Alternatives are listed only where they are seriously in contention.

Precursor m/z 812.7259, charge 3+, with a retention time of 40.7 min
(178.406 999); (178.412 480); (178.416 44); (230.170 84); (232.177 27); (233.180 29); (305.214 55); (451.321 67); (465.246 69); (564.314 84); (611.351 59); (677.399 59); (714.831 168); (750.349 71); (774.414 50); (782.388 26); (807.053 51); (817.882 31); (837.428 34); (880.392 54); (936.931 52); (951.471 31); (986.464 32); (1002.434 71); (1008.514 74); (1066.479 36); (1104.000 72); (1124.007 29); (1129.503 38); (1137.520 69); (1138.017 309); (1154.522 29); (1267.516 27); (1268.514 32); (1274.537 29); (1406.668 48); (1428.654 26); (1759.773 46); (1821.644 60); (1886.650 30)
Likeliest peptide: [TMTpro]-C[Carbamidomethyl]VIC[Carbamidomethyl]GGPGVSDAYYC[Carbamidomethyl]K[TMTpro] + a sodium ion in place of a proton (+21.982 Da) (site open) [0.90]
Protein match: PHD finger-like domain-containing protein 5A (PHF5A, Q7RTV0)
What each peak is:
(178.406 999) none; (178.412 480) none; (178.416 44) none; (230.170 84) none; (232.177 27) none; (233.180 29) none; (305.214 55) intact tag; (451.321 67) y1; (465.246 69) b1; (564.314 84) b2; (611.351 59) y2; (677.399 59) b3; (714.831 168) none; (750.349 71) none; (774.414 50) y3; (782.388 26) none; (807.053 51) precursor-NH3^3+; (817.882 31) none; (837.428 34) b4; (880.392 54) y13^2+; (936.931 52) y14^2+; (951.471 31) b6; (986.464 32) y15^2+; (1002.434 71) none; (1008.514 74) y5; (1066.479 36) none; (1104.000 72) none; (1124.007 29) none; (1129.503 38) none; (1137.520 69) none; (1138.017 309) none; (1154.522 29) none; (1267.516 27) none; (1268.514 32) none; (1274.537 29) none; (1406.668 48) none; (1428.654 26) b11; (1759.773 46) y13; (1821.644 60) none; (1886.650 30) none

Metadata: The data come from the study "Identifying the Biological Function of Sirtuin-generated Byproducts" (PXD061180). The sample was obtained from Homo sapiens. The sample: strain: HCT116; material: cell lysate; extract: soluble fraction after 48-58 °C heat gradient; multiplexed treatments: water control, O-acetyl-ADP-ribose, ADP-ribose, nicotinamide, NAD, AMP (1 mM each). Digestion: trypsin. Note that the data were acquired on Orbitrap Fusion Lumos with HCD fragmentation.